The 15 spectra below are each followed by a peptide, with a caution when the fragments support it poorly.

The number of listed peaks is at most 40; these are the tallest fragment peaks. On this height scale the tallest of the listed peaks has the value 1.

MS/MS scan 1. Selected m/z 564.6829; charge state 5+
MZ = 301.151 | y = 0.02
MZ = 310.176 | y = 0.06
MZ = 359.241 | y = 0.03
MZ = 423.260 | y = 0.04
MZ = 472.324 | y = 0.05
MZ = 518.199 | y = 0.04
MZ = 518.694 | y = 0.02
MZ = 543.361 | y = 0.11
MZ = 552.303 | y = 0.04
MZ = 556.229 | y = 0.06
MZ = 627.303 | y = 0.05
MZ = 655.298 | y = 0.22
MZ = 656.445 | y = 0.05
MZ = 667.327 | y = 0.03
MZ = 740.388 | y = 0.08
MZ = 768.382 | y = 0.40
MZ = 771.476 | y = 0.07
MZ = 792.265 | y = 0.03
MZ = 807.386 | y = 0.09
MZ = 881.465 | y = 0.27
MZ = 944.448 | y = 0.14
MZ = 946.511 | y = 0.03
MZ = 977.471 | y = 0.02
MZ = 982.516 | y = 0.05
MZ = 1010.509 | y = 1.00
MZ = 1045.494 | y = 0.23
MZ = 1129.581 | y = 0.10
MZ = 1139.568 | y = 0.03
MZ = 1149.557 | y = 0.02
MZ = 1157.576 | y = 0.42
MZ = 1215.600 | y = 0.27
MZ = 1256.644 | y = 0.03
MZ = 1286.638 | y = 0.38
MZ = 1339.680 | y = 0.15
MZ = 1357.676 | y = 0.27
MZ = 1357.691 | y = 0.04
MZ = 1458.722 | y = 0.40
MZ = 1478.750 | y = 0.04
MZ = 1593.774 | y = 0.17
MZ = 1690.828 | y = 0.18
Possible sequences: no confident match

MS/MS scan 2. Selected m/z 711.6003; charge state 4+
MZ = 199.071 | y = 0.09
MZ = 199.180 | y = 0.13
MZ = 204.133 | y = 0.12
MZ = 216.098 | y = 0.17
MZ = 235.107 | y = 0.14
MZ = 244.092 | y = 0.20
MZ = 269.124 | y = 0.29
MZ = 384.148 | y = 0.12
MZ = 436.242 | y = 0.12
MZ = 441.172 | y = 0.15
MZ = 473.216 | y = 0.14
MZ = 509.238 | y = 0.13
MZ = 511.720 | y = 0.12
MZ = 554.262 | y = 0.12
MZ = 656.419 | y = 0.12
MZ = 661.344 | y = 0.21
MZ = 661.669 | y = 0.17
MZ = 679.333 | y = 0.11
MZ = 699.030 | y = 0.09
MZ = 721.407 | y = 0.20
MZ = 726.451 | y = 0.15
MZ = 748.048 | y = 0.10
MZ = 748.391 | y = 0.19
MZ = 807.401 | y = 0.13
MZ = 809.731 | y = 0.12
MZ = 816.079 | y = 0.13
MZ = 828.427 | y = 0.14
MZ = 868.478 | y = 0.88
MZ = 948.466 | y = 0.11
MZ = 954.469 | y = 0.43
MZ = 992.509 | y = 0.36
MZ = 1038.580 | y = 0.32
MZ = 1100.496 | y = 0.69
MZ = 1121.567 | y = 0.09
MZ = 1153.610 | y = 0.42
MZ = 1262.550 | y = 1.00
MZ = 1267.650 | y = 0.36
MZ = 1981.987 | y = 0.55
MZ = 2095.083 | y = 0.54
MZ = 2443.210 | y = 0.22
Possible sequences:
1. GVN(deam)ESNFLAQQSLKDEKFQNEAFAK | 0.30
2. GVNESN(deam)FLAQQSLKDEKFQNEAFAK | 0.30
What each peak is (top candidate):
| m/z | ion |
|---|---|
| 661.344 | y(17)+++ |
| 679.333 | y(6)+ |
| 699.030 | y(18)+++ |
| 748.048 | y(19)+++ |
| 807.401 | y(7)+ |
| 948.466 | parent+++ |
| 954.469 | y(8)+ |
| 1121.567 | y(19)++ |
| 1981.987 | y(17)+ |
| 2095.083 | y(18)+ |
| 2443.210 | y(21)+ |

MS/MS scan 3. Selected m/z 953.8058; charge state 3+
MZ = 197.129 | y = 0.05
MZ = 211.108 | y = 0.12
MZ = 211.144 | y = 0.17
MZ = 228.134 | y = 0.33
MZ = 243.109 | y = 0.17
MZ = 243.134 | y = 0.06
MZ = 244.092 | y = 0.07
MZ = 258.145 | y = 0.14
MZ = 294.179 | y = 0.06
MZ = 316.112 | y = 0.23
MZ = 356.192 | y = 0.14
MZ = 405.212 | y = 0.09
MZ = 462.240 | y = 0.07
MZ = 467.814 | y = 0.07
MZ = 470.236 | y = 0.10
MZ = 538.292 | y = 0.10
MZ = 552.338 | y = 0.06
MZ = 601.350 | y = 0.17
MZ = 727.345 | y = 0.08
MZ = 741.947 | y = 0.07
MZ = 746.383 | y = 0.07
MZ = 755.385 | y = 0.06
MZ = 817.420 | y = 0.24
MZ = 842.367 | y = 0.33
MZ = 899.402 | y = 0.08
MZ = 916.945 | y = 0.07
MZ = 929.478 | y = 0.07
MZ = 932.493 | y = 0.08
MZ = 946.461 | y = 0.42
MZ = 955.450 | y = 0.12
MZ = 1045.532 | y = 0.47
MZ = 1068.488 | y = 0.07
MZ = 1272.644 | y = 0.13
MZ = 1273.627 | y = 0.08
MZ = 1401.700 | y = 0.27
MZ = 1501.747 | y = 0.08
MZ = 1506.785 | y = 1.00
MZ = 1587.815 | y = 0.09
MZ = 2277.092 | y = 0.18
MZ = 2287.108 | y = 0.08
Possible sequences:
1. VQNQLYTYFNSVENLVETDHGLFK picked at isotope +1 | 0.85
Theoretical neutral mass: 2857.3923 Da | Cleavages seen: 10 of 23 | Protein: Hypothetical lipoprotein (Fjoh_3505, A5FE45) | Species: Flavobacterium johnsoniae
What each peak is:
| m/z | ion |
|---|---|
| 211.108 | b(2)-NH3+ |
| 228.134 | b(2)+ |
| 294.179 | y(2)+ |
| 356.192 | int(NQL) |
| 405.212 | int(QLY) |
| 470.236 | b(4)+ |
| 601.350 | y(5)+ |
| 746.383 | b(6)+ |
| 817.420 | y(7)+ |
| 946.461 | y(8)+ |
| 1045.532 | y(9)+ |
| 1401.700 | y(12)+ |
| 1587.815 | y(14)+ |

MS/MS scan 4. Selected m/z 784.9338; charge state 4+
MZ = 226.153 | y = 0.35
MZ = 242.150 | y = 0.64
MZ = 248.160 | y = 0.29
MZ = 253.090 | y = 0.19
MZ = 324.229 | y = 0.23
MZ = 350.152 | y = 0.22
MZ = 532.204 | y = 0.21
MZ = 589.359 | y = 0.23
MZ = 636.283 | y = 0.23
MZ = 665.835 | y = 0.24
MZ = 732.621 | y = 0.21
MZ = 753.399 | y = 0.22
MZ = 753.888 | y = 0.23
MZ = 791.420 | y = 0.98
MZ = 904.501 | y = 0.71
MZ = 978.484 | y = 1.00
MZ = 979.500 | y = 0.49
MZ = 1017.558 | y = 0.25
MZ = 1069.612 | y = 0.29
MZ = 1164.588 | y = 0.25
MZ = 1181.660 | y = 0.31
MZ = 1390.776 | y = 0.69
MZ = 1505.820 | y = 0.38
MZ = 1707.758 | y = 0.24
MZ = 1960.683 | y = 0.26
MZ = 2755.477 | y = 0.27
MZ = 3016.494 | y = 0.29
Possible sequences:
1. IQAFMANPKPLAIVHDPLYIISN(deam)DLLTK | 0.90
Theoretical neutral mass: 3135.7042 Da | Cleavages seen: 7 of 27 | Protein: Dipeptidyl-peptidase (SAMN05444388_103407, A0A1M5LBB3) | Species: Flavobacterium johnsoniae
What each peak is:
| m/z | ion |
|---|---|
| 226.153 | int(PK) |
| 242.150 | b(2)+ |
| 248.160 | y(2)+ |
| 350.152 | int(AFM) |
| 589.359 | y(5)+ |
| 753.399 | y(13)++ |
| 791.420 | y(7)+ |
| 904.501 | y(8)+ |
| 1390.776 | y(12)+ |
| 1505.820 | y(13)+ |

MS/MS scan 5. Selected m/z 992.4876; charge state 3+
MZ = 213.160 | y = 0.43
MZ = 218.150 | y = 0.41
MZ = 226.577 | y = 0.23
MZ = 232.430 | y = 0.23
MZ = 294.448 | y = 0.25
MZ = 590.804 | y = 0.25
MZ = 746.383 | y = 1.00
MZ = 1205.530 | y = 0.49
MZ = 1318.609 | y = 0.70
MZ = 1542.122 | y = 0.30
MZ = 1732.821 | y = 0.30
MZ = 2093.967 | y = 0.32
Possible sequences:
1. VLVETGFVSNPTEGNILNSEEGQDDIAK | 0.60
What each peak is:
| m/z | ion |
|---|---|
| 213.160 | b(2)+ |
| 218.150 | y(2)+ |
| 1205.530 | y(11)+ |
| 1318.609 | y(12)+ |

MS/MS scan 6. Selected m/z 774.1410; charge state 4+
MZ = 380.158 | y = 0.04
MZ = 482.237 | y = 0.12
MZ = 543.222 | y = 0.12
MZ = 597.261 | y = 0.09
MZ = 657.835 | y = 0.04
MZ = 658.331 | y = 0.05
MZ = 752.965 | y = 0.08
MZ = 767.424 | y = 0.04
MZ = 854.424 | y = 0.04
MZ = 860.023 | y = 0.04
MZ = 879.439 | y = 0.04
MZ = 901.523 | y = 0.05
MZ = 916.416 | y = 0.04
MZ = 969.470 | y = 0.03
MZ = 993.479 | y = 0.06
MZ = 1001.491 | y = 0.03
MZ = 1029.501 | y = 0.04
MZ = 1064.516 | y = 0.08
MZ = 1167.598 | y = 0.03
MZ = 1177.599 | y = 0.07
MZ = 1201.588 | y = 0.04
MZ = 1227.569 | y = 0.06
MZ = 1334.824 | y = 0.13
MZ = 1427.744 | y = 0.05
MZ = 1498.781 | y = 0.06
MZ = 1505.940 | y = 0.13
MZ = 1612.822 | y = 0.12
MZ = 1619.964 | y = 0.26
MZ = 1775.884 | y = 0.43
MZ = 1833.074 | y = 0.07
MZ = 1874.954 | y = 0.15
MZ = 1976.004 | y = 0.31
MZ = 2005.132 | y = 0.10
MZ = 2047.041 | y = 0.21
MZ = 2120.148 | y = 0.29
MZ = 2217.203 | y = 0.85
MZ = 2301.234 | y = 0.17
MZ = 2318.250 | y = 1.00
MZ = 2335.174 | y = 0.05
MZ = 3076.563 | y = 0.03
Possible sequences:
1. QPGNYSISSLATVYNALHLAGGPGKN(deam)GSYR | 0.99
Theoretical neutral mass: 3092.5316 Da | Cleavages seen: 15 of 29
What each peak is:
| m/z | ion |
|---|---|
| 380.158 | b(4)-NH3+ |
| 482.237 | y(4)+ |
| 543.222 | b(5)-NH3+ |
| 597.261 | y(5)+ |
| 657.835 | y(13)++ |
| 658.331 | y(13)++ isotope |
| 879.439 | y(8)+ |
| 916.416 | b(9)-H2O+ |
| 993.479 | y(10)+ |
| 1029.501 | b(10)-H2O+ |
| 1064.516 | y(11)+ |
| 1167.598 | y(23)++ |
| 1177.599 | y(12)+ |
| 1201.588 | b(12)-H2O+ |
| 1427.744 | y(14)+ |
| 1498.781 | y(15)+ |
| 1612.822 | y(16)+ |
| 1775.884 | y(17)+ |
| 1874.954 | y(18)+ |
| 1976.004 | y(19)+ |
| 2047.041 | y(20)+ |

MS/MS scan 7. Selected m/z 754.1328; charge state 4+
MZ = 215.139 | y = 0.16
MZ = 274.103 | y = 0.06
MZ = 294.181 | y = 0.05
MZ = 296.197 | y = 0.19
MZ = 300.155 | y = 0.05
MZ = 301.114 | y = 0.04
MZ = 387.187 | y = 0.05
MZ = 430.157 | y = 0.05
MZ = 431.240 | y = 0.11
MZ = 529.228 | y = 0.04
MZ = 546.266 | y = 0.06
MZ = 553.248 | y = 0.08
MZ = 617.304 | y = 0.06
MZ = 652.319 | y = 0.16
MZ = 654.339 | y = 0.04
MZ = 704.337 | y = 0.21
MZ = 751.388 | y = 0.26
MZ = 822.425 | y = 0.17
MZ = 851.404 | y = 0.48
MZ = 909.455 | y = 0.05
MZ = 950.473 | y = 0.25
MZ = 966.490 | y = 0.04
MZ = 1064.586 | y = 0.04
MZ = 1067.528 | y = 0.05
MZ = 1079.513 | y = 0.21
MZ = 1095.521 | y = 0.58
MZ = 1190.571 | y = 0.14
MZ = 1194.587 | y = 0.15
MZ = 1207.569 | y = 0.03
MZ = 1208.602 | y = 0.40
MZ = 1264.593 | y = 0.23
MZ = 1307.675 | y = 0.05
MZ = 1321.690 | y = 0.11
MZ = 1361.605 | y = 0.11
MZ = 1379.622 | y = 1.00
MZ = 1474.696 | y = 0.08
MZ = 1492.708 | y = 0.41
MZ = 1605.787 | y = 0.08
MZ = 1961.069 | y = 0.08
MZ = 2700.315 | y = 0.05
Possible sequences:
1. LTVPGNHFVVASGELIN(deam)GQEVFSADHFK | 0.99
Theoretical neutral mass: 3012.4981 Da | Cleavages seen: 16 of 27 | Protein: Peptidase M1 membrane alanine aminopeptidase domain-containing protein (SAMN05444388_104142, A0A1M5MDU4) | Species: Flavobacterium johnsoniae
What each peak is:
| m/z | ion |
|---|---|
| 215.139 | b(2)+ |
| 274.103 | int(SGE) |
| 294.181 | y(2)+ |
| 296.197 | b(3)-H2O+ |
| 300.155 | int(GEL) |
| 301.114 | int(N(deam)GQ) |
| 387.187 | int(SGEL) |
| 430.157 | int(N(deam)GQE) |
| 431.240 | y(3)+ |
| 546.266 | y(4)+ |
| 553.248 | int(PGNHF) |
| 617.304 | y(5)+ |
| 652.319 | int(PGNHFV) |
| 704.337 | y(6)+ |
| 851.404 | y(7)+ |
| 950.473 | y(8)+ |
| 1064.586 | b(10)+ |
| 1079.513 | y(9)+ |
| 1207.569 | y(10)+ |
| 1264.593 | y(11)+ |
| 1361.605 | y(12)-H2O+ |
| 1379.622 | y(12)+ |
| 1474.696 | y(13)-H2O+ |
| 1492.708 | y(13)+ |
| 1605.787 | y(14)+ |
| 2700.315 | y(25)+ |

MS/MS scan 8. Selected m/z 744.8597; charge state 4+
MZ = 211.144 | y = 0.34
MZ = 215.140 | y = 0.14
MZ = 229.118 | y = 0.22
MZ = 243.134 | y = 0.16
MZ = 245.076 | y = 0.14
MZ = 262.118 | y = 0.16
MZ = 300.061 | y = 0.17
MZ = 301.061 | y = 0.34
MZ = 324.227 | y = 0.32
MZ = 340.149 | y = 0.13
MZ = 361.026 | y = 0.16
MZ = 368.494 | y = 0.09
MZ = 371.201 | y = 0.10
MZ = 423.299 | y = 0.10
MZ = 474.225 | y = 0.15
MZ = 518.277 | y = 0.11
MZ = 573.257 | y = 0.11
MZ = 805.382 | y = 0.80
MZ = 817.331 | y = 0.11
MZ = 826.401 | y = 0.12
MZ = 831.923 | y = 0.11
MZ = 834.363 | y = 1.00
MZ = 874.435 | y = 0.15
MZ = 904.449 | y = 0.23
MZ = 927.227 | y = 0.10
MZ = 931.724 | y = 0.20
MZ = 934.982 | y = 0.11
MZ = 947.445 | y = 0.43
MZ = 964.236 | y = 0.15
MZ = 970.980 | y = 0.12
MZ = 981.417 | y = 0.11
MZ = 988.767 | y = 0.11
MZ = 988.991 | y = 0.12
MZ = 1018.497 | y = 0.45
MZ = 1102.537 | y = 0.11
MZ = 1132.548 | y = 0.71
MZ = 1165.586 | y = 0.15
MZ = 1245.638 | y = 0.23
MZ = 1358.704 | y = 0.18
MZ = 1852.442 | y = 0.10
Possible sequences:
1. KVDN(deam)DFNLAQDEVELINNVSEAFHSK | 0.70
2. KVDNDFN(deam)LAQDEVELINNVSEAFHSK | 0.10
The site of the modification is ambiguous.
Protein: Beta-glucosidase (SAMN05444388_104193, A0A1M5MJ24) | Species: Flavobacterium johnsoniae
What each peak is (top candidate):
| m/z | ion |
|---|---|
| 211.144 | b(2)-NH3+ |
| 215.140 | int(EL-CO) |
| 229.118 | int(EV) |
| 243.134 | int(EL) |
| 245.076 | int(DE) |
| 262.118 | int(FN) |
| 371.201 | y(3)+ |
| 474.225 | b(8)++ |
| 518.277 | y(4)+ |
| 573.257 | b(5)+ |
| 805.382 | y(7)+ |
| 817.331 | b(7)-NH3+ |
| 834.363 | b(7)+ |
| 904.449 | y(8)+ |
| 947.445 | b(8)+ |
| 970.980 | b(17)-H2O++ |
| 1018.497 | b(9)+ |
| 1132.548 | y(10)+ |
| 1245.638 | y(11)+ |
| 1358.704 | y(12)+ |

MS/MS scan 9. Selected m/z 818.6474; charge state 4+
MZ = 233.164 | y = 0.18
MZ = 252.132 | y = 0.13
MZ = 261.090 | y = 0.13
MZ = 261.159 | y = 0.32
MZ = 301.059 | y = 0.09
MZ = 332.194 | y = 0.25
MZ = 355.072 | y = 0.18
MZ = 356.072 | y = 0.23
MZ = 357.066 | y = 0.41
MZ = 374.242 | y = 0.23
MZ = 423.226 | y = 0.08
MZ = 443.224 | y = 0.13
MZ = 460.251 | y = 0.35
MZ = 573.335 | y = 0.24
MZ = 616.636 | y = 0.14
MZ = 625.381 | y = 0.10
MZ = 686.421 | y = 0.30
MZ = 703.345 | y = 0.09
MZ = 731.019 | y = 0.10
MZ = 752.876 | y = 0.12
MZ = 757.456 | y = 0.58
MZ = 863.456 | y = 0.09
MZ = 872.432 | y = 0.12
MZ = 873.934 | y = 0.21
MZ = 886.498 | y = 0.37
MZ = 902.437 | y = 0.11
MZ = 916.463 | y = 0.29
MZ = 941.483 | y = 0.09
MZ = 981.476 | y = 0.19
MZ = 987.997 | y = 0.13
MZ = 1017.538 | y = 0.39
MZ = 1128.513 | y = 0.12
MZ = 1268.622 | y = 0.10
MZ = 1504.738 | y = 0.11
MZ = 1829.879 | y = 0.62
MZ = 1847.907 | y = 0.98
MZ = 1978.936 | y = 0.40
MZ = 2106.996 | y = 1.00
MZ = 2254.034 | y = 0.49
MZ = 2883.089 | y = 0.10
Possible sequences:
1. FLLIHGSGDDNVHVQNTMQM(ox)MEALIQANK picked at isotope +1 | 0.75
2. FLLIHGSGDDNVHVQNTM(ox)QMMEALIQANK picked at isotope +1 | 0.20
The site of the modification is ambiguous.
Protein: Dipeptidyl-peptidase-4 (SAMN05444388_101522, A0A1M5GQZ5) | Species: Flavobacterium johnsoniae
What each peak is (top candidate):
| m/z | ion |
|---|---|
| 233.164 | a(2)+ |
| 261.090 | int(ME) |
| 261.159 | b(2)+ |
| 332.194 | y(3)+ |
| 374.242 | b(3)+ |
| 443.224 | y(4)-NH3+ |
| 460.251 | y(4)+ |
| 573.335 | y(5)+ |
| 616.636 | b(17)+++ |
| 686.421 | y(6)+ |
| 703.345 | b(13)++ |
| 752.876 | b(14)++ |
| 757.456 | y(7)+ |
| 873.934 | b(16)++ |
| 886.498 | y(8)+ |
| 1017.538 | y(9)+ |
| 1268.622 | b(12)+ |
| 1504.738 | b(14)+ |
| 1829.879 | b(17)-H2O+ |
| 1847.907 | b(17)+ |
| 1978.936 | b(18)+ |
| 2106.996 | b(19)+ |
| 2254.034 | b(20)+ |

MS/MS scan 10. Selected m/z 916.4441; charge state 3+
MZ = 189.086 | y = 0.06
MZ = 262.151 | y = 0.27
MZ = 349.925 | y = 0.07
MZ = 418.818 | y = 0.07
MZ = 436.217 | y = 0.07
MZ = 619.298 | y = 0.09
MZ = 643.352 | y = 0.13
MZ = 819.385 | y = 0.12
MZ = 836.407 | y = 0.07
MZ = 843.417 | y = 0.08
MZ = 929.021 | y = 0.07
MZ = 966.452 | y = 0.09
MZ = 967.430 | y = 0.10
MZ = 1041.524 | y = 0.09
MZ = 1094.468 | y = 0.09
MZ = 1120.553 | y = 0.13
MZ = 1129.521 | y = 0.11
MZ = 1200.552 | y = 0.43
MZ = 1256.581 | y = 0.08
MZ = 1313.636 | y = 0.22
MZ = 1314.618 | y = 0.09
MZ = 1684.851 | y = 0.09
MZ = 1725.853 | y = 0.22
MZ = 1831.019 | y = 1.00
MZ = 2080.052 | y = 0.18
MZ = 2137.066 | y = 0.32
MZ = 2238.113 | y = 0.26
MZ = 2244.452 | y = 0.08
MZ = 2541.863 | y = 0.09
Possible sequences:
1. TSSYATGPANLGNSLIAYFN(deam)ENDAKK | 0.45
2. TSSYATGPANLGNSLIAYFNEN(deam)DAKK | 0.40
The site of the modification is ambiguous.
Protein: Dipeptidyl-peptidase (Fjoh_0416, A5FMW8) | Species: Flavobacterium johnsoniae
What each peak is (top candidate):
| m/z | ion |
|---|---|
| 189.086 | b(2)+ |
| 819.385 | y(7)+ |
| 966.452 | y(8)+ |
| 1129.521 | y(9)+ |
| 1200.552 | y(10)+ |
| 1313.636 | y(11)+ |
| 1314.618 | y(25)-H2O++ |
| 1684.851 | y(15)+ |
| 2080.052 | y(19)+ |
| 2137.066 | y(20)+ |
| 2238.113 | y(21)+ |

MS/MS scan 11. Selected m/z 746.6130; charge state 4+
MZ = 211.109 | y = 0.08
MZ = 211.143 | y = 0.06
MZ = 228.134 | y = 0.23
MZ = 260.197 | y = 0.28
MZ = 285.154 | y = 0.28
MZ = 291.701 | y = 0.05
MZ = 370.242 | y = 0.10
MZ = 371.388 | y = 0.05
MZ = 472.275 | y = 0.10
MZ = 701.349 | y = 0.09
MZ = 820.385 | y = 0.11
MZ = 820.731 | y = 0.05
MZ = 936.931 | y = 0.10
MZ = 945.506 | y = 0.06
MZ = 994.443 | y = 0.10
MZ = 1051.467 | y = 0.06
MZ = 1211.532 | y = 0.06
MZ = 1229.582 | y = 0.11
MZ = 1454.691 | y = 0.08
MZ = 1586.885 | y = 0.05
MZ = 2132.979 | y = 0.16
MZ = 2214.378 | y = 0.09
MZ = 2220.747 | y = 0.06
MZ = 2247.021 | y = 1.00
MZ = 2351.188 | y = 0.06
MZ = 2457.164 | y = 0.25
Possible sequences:
1. VQGIEPIN(deam)GSDAYAIKDGNTTHYYDIK | 0.75
2. VQGIEPINGSDAYAIKDGN(deam)TTHYYDIK | 0.05
The site of the modification is ambiguous.
What each peak is (top candidate):
| m/z | ion |
|---|---|
| 211.109 | b(2)-NH3+ |
| 211.143 | int(PI) |
| 228.134 | b(2)+ |
| 260.197 | y(2)+ |
| 285.154 | b(3)+ |
| 701.349 | y(5)+ |
| 1454.691 | y(12)+ |
| 2247.021 | y(20)+ |
| 2457.164 | y(22)+ |

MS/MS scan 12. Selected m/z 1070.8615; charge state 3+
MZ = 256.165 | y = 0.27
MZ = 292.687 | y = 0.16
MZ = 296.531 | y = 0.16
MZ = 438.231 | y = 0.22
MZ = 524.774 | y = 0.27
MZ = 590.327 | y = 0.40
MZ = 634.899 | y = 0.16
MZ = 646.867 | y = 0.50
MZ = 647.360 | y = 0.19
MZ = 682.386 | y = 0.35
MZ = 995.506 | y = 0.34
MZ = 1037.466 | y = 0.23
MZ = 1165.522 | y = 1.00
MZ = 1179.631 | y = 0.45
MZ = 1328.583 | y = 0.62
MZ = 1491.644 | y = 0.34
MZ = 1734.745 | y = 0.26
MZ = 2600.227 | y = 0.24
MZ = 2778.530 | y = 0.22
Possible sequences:
1. ALAIDPQNATALLAIGDAYYGANNQNEAYK(cam) | 0.15
2. ALAIDPQNATALLAIGDAYYGANNQNE(cam)AYK | 0.10
The site of the modification is ambiguous.
What each peak is (top candidate):
| m/z | ion |
|---|---|
| 256.165 | b(3)+ |
| 438.231 | y(3)+ |
| 995.506 | b(10)+ |
| 1037.466 | y(8)+ |
| 1165.522 | y(10)+ |
| 1179.631 | b(12)+ |
| 1328.583 | y(11)+ |
| 1491.644 | y(12)+ |
| 1734.745 | y(15)+ |

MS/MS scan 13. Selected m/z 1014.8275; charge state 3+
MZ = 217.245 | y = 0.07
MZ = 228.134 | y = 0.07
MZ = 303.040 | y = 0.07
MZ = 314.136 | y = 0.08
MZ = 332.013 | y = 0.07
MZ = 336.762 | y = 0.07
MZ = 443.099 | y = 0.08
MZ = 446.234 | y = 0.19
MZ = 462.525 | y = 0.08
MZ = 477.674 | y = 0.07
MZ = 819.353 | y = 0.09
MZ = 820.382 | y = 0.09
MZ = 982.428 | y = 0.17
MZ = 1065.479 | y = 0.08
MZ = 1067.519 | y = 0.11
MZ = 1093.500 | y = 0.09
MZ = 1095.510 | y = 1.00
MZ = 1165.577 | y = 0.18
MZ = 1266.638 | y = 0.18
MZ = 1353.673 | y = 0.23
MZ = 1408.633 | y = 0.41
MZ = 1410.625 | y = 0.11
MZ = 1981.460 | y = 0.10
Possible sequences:
1. (cam)-REDDFVYLPTDPLASTSYENILGGNAK | 0.10
2. REDD(cam)FVYLPTDPLASTSYENILGGNAK | 0.10
3. RED(cam)DFVYLPTDPLASTSYENILGGNAK | 0.10
4. RE(cam)DDFVYLPTDPLASTSYENILGGNAK | 0.10
The site of the modification is ambiguous.
What each peak is (top candidate):
| m/z | ion |
|---|---|
| 228.134 | int(NI) |
| 314.136 | int(PTD) |
| 446.234 | y(5)+ |
| 819.353 | b(6)+ |
| 982.428 | b(7)+ |
| 1067.519 | a(8)+ |
| 1095.510 | b(8)+ |
| 1165.577 | y(11)+ |
| 1266.638 | y(12)+ |
| 1353.673 | y(13)+ |
| 1408.633 | b(11)+ |

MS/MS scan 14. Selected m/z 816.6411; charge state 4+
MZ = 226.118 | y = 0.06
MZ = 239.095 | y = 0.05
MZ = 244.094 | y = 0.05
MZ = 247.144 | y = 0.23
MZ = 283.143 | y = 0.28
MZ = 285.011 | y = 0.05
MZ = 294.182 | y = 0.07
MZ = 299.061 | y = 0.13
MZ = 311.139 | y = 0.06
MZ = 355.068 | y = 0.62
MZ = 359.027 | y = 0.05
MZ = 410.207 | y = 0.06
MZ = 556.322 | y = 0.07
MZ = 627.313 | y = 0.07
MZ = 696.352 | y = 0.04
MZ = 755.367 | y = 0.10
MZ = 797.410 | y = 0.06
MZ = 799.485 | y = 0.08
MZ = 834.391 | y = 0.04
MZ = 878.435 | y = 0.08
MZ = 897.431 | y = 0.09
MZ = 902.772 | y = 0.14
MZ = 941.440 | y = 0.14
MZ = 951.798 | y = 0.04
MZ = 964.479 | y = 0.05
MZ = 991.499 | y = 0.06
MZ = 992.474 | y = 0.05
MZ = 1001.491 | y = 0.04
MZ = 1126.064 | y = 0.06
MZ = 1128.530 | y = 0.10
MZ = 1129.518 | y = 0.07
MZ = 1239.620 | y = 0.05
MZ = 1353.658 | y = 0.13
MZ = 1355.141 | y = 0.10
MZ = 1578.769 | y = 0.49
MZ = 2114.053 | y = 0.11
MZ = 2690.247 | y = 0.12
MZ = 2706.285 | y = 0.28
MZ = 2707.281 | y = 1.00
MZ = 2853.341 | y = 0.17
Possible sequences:
1. FVYFPDEN(deam)HWVLHPQNAQVWQGEFFK | 0.65
2. FVYFPDENHWVLHPQNAQVWQGEFFK picked at isotope +1 | 0.25
The 1 Da shift has two readings: isotope or deamidation.
Protein: Dipeptidyl aminopeptidase/acylaminoacyl peptidase (SAMN05444388_111135, A0A1M5THK4) | Species: Flavobacterium johnsoniae
What each peak is (top candidate):
| m/z | ion |
|---|---|
| 226.118 | int(PQ) |
| 247.144 | b(2)+ |
| 283.143 | int(YF-CO) |
| 294.182 | y(2)+ |
| 311.139 | int(YF) |
| 410.207 | b(3)+ |
| 627.313 | y(5)+ |
| 755.367 | y(6)+ |
| 834.391 | b(13)-H2O++ |
| 941.440 | y(7)+ |
| 964.479 | y(16)++ |
| 1126.064 | y(18)++ |
| 1239.620 | y(10)+ |
| 1353.658 | y(11)+ |
| 1578.769 | y(13)+ |
| 2114.053 | y(17)+ |
| 2690.247 | y(22)-NH3+ |
| 2707.281 | y(22)+ |

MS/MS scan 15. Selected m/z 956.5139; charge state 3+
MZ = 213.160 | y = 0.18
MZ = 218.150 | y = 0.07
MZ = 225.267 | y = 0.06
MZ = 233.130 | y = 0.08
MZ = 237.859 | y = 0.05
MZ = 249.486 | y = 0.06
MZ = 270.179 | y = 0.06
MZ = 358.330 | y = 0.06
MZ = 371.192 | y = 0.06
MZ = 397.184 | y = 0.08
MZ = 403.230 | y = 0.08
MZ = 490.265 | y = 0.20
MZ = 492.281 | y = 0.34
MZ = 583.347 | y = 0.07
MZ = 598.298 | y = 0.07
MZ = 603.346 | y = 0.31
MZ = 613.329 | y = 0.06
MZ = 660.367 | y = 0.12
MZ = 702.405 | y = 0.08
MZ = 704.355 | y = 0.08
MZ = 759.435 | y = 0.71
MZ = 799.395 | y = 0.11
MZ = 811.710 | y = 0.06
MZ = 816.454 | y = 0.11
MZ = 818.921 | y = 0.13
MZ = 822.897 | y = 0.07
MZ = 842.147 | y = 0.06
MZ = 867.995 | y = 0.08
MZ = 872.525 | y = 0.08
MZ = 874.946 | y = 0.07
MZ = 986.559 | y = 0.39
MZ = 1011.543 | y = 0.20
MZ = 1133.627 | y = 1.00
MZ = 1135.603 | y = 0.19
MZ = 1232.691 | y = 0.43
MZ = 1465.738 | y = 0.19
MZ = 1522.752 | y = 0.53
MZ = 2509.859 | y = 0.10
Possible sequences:
1. LVGEALQKD(cam)PNNADLVFNLGVLSANAK | 0.40
2. LVGEALQK(cam)DPNNADLVFNLGVLSANAK | 0.30
The site of the modification is ambiguous.
What each peak is (top candidate):
| m/z | ion |
|---|---|
| 213.160 | b(2)+ |
| 218.150 | y(2)+ |
| 270.179 | b(3)+ |
| 371.192 | int(GEAL) |
| 397.184 | int(PNNA) |
| 403.230 | y(4)+ |
| 490.265 | y(5)+ |
| 583.347 | b(6)+ |
| 603.346 | y(6)+ |
| 702.405 | y(7)+ |
| 704.355 | b(13)++ |
| 759.435 | y(8)+ |
| 872.525 | y(9)+ |
| 986.559 | y(10)+ |
| 1011.543 | b(9)+ |
| 1133.627 | y(11)+ |
| 1232.691 | y(12)+ |
| 1522.752 | b(14)+ |

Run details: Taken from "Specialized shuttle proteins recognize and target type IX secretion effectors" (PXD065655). This sample is of Flavobacterium johnsoniae origin. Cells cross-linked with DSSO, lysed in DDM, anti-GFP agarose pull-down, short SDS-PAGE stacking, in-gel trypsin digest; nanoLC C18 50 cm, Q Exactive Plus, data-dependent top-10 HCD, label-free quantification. Cleaved with trypsin. Data were collected on Q Exactive Plus. Multiply charged fragments may be listed at their singly charged m/z, since the data were charge-deconvoluted.